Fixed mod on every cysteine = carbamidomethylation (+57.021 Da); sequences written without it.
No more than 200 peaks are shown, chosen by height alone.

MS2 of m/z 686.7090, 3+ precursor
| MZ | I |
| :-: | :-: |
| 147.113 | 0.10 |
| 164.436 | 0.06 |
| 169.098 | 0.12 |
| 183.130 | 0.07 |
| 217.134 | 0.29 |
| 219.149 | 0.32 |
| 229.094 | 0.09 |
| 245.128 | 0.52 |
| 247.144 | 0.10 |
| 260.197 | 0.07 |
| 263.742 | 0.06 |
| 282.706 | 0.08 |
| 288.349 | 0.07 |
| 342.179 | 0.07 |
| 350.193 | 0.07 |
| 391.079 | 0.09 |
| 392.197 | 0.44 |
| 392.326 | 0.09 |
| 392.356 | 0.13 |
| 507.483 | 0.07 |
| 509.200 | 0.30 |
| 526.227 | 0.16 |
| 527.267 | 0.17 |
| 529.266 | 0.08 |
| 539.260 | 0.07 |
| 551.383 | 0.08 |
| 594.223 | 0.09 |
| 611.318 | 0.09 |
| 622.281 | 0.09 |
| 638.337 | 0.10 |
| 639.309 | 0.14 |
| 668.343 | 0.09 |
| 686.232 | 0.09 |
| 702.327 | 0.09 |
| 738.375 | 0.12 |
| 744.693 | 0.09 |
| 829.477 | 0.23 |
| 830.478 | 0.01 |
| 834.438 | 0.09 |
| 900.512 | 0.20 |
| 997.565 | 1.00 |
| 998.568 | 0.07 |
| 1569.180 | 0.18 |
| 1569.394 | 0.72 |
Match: FVFPFFYLPAENNIVIK (confidence 90%)
Mods: none | Elemental formula: C105H148N20O23 | Cleavages seen: 7 of 16 | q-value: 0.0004 | Measured neutral mass: 2057.105 Da
Ion assignments: 147.113 (y1) | 219.149 (a2) | 247.144 (b2) | 260.197 (y2) | 342.179 (int NNI) | 392.197 (int FPF) | 526.227 (int PAENN) | 638.337 (b5) | 639.309 (int PAENNI) | 668.343 (int PFFYL) | 829.477 (y7) | 830.478 (y7 iso1) | 900.512 (y8) | 997.565 (y9) | 998.568 (y9 iso1)

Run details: Sample from Schistosoma mansoni. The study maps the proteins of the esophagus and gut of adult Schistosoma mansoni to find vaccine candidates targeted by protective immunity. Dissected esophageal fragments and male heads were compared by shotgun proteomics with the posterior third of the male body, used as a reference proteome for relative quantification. Recorded for this sample: material: esophageal fragment; time: adult, 45 days after mouse infection. The proteins were cleaved with trypsin.